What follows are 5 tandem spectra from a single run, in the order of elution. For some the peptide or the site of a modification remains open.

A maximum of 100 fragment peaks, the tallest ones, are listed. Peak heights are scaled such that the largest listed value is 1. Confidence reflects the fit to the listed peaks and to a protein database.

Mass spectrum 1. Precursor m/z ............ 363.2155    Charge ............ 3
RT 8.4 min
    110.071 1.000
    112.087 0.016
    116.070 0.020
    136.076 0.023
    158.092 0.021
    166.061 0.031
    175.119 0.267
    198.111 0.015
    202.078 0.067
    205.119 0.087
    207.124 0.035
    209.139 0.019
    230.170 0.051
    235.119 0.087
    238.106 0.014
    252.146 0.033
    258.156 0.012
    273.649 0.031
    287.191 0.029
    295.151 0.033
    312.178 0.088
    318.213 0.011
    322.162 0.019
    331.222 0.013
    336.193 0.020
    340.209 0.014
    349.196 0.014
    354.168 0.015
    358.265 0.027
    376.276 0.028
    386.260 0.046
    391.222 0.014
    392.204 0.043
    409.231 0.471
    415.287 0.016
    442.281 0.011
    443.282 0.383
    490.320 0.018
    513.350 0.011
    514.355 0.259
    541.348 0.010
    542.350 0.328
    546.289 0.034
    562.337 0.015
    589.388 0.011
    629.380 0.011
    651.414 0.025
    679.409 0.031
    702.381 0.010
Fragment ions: y1 +R = 175.119 | y2 +H = 312.178 | y3 +P = 409.231 | y3++ = 205.119 | y4 +H = 546.289 | y4++ = 273.649 | y6 +GV = 702.381 | b1 +[+229.1629]-G = 287.191 | b2 +V = 386.260 | b3 +G = 443.282 | b4 +V = 542.350 | b5 +H = 679.409 | b5++ = 340.209 | y1-NH3 = 158.092 | y2-NH3 = 295.151 | y3-H2O = 391.222 | y3-NH3 = 392.204 | a2 = 358.265 | a3 = 415.287 | a4 = 514.355 | a5 = 651.414 | HP-CO internal = 207.124 | HP internal = 235.119 | Imm-H = 110.071 | Imm-R-NH3 = 112.087 | cleaved tag = 230.170
Sequence: [+229.1629]-GVGVHPHR 0.99

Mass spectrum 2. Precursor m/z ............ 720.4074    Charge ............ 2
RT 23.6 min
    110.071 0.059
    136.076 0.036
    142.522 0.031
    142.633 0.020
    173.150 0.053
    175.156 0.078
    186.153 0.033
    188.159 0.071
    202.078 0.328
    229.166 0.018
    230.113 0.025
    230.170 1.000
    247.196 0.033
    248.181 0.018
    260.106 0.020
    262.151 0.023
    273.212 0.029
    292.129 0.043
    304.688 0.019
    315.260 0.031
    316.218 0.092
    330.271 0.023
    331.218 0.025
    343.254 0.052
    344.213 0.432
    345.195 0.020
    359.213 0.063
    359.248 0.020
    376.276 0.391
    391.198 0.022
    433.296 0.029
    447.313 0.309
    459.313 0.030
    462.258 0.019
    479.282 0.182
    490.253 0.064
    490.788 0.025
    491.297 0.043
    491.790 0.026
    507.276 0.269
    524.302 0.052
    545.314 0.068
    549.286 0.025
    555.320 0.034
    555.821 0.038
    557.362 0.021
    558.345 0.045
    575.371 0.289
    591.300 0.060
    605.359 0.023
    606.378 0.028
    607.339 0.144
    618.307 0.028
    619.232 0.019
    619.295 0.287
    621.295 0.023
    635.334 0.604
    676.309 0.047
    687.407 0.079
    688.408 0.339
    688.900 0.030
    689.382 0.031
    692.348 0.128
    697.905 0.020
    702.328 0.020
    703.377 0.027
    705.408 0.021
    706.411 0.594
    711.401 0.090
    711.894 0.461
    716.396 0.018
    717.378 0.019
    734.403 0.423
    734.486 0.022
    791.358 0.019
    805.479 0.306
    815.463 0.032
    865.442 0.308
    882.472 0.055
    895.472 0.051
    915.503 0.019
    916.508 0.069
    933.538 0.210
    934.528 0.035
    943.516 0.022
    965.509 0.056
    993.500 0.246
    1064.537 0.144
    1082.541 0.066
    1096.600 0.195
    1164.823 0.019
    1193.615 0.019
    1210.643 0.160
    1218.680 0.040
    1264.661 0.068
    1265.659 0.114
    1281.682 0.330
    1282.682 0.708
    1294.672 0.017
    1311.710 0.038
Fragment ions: y1 +K[+229.1629] = 376.276 | y2 +A = 447.313 | y3 +Q = 575.371 | y4 +M = 706.411 | y5 +V = 805.479 | y6 +Q = 933.538 | y7 +Y = 1096.600 | b1 +[+229.1629]-N = 344.213 | b2 +Y = 507.276 | b3 +Q = 635.334 | b4 +V = 734.403 | b5 +M = 865.442 | b6 +Q = 993.500 | b7 +A = 1064.537 | y1-NH3 = 359.248 | y3-H2O = 557.362 | y3-NH3 = 558.345 | y4-NH3 = 689.382 | y4-NH3++ = 345.195 | y6-NH3 = 916.508 | b2-NH3 = 490.253 | b3-NH3 = 618.307 | b4-H2O = 716.396 | b4-NH3 = 717.378 | a1 = 316.218 | a2 = 479.282 | a3 = 607.339 | a6 = 965.509 | parent-H2O++ = 711.401 | parent-NH3++ = 711.894 | MQ internal = 260.106 | YQ internal = 292.129 | YQV internal = 391.198 | Imm-Y = 136.076 | cleaved tag = 230.170
Sequence: [+229.1629]-NYQVMQAK[+229.1629] 0.99

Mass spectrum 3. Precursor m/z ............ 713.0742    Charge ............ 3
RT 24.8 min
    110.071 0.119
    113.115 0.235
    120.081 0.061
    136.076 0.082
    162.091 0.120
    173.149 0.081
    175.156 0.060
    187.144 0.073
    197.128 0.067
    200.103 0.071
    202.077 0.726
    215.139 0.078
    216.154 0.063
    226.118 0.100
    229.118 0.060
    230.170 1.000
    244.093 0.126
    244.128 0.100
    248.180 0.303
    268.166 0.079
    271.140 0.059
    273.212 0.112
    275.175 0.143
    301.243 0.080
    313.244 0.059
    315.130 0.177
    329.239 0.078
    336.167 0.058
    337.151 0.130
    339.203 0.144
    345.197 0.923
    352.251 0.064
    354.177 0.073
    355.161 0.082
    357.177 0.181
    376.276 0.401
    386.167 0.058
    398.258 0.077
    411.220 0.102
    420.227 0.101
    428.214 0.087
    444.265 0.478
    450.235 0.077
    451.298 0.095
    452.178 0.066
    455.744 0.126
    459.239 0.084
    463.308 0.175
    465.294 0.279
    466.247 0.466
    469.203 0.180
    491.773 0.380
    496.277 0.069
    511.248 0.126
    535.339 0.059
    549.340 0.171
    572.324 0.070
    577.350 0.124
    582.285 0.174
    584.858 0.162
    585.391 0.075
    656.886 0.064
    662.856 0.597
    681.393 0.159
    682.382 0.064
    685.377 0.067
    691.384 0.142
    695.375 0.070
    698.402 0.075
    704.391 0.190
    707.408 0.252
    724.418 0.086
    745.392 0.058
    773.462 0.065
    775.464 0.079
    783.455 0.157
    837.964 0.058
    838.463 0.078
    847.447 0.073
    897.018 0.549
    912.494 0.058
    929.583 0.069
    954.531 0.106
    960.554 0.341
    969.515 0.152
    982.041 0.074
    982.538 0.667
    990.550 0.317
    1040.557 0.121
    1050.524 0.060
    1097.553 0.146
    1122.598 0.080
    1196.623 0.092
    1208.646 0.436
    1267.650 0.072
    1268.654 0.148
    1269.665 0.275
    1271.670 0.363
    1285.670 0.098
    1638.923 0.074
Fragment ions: nothing assigned
Sequence: no peptide assigned

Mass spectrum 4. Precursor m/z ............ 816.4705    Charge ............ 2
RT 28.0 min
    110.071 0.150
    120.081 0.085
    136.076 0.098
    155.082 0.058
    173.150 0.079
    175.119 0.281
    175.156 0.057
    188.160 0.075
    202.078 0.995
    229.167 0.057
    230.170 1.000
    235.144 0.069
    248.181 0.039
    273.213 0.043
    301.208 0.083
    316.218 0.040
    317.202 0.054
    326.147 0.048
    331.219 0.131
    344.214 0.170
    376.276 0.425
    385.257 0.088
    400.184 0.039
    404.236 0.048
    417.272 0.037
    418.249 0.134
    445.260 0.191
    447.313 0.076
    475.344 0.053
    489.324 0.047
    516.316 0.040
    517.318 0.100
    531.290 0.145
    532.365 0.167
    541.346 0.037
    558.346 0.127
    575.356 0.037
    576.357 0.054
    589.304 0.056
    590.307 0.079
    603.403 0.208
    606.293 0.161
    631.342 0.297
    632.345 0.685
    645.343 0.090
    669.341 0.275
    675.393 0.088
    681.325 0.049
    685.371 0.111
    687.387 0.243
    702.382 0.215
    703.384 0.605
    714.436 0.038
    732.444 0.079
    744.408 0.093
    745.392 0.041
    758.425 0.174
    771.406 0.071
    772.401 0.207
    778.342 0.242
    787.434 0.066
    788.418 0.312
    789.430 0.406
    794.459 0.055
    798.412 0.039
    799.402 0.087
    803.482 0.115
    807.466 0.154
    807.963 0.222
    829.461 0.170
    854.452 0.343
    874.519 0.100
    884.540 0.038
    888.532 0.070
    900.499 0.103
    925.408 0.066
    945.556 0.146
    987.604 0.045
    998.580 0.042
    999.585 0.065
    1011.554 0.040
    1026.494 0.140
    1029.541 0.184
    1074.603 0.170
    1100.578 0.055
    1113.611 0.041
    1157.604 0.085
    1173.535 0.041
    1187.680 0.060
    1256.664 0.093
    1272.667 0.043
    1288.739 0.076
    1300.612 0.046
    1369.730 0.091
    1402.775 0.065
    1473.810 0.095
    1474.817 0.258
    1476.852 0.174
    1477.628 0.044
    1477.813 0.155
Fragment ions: y1 +K[+229.1629] = 376.276 | y2 +V = 475.344 | y3 +G = 532.365 | y4 +A = 603.403 | y5 +E = 732.444 | y6 +A = 803.482 | y7 +A = 874.519 | y8 +A = 945.556 | y9 +E = 1074.603 | y10 +I = 1187.680 | y11 +T = 1288.739 | b1 +[+229.1629]-N = 344.214 | b2 +T = 445.260 | b3 +I = 558.346 | b4 +E = 687.387 | b5 +A = 758.425 | b6 +A = 829.461 | b7 +A = 900.499 | b8 +E = 1029.541 | b9 +A = 1100.578 | b10 +G = 1157.604 | b11 +V = 1256.664 | y5-H2O = 714.436 | a1 = 316.218 | parent-H2O++ = 807.466 | parent-NH3++ = 807.963 | cleaved tag = 230.170
Sequence: [+229.1629]-NTIEAAAEAGVK[+229.1629] 0.99

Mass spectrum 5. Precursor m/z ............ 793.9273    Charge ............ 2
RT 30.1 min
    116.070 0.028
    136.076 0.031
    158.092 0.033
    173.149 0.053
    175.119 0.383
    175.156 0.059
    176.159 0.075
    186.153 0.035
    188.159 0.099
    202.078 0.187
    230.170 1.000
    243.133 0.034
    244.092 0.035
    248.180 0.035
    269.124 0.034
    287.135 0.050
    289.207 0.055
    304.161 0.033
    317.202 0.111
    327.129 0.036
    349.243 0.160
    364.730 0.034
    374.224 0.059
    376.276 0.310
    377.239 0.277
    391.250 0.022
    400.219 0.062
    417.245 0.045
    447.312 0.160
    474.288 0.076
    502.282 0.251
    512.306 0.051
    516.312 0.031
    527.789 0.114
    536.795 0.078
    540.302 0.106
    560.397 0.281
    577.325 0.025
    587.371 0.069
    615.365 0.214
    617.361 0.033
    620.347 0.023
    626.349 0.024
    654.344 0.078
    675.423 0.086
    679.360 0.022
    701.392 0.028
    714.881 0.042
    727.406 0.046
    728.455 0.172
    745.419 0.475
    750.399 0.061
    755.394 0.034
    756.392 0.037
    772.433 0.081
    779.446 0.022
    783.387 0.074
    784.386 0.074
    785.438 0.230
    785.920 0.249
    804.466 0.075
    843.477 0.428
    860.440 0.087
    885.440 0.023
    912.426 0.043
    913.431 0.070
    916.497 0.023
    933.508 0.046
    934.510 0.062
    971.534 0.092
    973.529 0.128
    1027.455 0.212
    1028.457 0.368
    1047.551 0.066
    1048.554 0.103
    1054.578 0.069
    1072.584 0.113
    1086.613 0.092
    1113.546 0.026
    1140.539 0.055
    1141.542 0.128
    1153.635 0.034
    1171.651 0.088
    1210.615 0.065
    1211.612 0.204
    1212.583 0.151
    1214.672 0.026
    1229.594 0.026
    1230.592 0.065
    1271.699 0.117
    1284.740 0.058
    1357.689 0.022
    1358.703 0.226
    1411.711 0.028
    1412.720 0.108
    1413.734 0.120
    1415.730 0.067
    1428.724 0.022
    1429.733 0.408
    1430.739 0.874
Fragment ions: y1 +K[+229.1629] = 376.276 | y2 +A = 447.312 | y3 +L = 560.397 | y4 +D = 675.423 | y5 +E = 804.466 | y6 +E = 933.508 | y7 +N = 1047.551 | y8 +Y = 1210.615 | b1 +[+229.1629]-F = 377.239 | b2 +Y = 540.302 | b3 +N = 654.344 | b4 +E = 783.387 | b5 +E = 912.426 | b6 +D = 1027.455 | b7 +L = 1140.539 | a1 = 349.243 | a2 = 512.306 | a3 = 626.349 | a4 = 755.394 | Imm-Y = 136.076 | cleaved tag = 230.170 | b4 isotope = 784.386
Sequence: [+229.1629]-FYNEEDLAK[+229.1629] 0.99

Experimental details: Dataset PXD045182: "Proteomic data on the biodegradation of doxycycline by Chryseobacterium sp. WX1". Organism: Chryseobacterium sp. P567. Sample conditions: strain: WX1; material: cells; time: 24 h; medium: doxycycline degradation medium. Digestion: trypsin. Mass spectrometer Orbitrap Exploris 480, fragmentation HCD.